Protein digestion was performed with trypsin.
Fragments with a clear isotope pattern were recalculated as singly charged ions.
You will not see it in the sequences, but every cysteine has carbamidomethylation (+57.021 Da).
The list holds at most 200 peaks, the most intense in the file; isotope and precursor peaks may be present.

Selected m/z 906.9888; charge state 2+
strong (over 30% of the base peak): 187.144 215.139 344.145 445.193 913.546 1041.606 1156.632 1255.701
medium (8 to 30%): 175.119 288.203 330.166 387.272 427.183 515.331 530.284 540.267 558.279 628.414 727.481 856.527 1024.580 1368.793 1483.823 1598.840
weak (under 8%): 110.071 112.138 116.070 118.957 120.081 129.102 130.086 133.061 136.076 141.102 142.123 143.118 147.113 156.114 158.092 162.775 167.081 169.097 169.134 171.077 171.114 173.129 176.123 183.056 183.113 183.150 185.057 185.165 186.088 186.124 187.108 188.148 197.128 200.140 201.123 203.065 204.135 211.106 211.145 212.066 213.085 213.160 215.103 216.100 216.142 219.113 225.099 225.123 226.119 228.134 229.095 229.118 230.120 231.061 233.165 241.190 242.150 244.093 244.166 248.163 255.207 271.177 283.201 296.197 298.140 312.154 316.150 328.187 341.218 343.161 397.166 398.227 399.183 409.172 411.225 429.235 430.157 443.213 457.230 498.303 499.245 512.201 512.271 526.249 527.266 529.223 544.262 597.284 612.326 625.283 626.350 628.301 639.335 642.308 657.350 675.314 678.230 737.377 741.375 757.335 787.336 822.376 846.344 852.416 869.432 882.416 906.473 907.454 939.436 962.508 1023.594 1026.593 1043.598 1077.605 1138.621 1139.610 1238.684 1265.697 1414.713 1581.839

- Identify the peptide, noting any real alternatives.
  TIDDIVDQGEVIQVLR
Estimated probability: 99%

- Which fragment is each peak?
  158.09 is y1-17 | 175.12 is y1 | 176.12 is y1 isotope | 185.17 is int IV-28 | 186.09 is int QG | 187.11 is int VD-28 | 187.14 is a2 | 188.15 is a2 isotope | 197.13 is b2-18 | 200.14 is int QV-28 | 201.12 is int ID-28 | 203.07 is int DD-28 | 213.16 is int IV | 215.10 is int VD | 215.14 is b2 | 216.10 is int DQ-28 | 216.14 is b2 isotope | 228.13 is int QV | 229.12 is int ID | 230.12 is int ID isotope | 231.06 is int DD | 242.15 is int IQ | 244.09 is int DQ | 271.18 is y2-17 | 288.20 is y2 | 312.15 is b3-18 | 328.19 is int DIV | 330.17 is b3 | 341.22 is int VIQ | 343.16 is int VDQ | 344.15 is int IDD | 387.27 is y3 | 427.18 is b4-18 | 430.16 is int DQGE | 443.21 is int DDIV | 445.19 is b4 | 457.23 is int IDDI | 498.30 is y4-17 | 515.33 is y4 | 530.28 is a5 | 540.27 is b5-18 | 558.28 is b5 | 628.41 is y5 | 639.34 is b6-18 | 657.35 is b6 | 727.48 is y6 | 856.53 is y7 | 882.42 is b8-18 | 913.55 is y8 | 939.44 is b9-18 | 1023.59 is y9-18 | 1024.58 is y9-17 | 1041.61 is y9 | 1138.62 is y10-18 | 1139.61 is y10-17 | 1156.63 is y10 | 1238.68 is y11-17 | 1255.70 is y11 | 1368.79 is y12 | 1483.82 is y13 | 1598.84 is y14

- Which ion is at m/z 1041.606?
  The ion at m/z 1041.606 is y9, corresponding to the last 9 residues (QGEVIQVLR), charge 1+.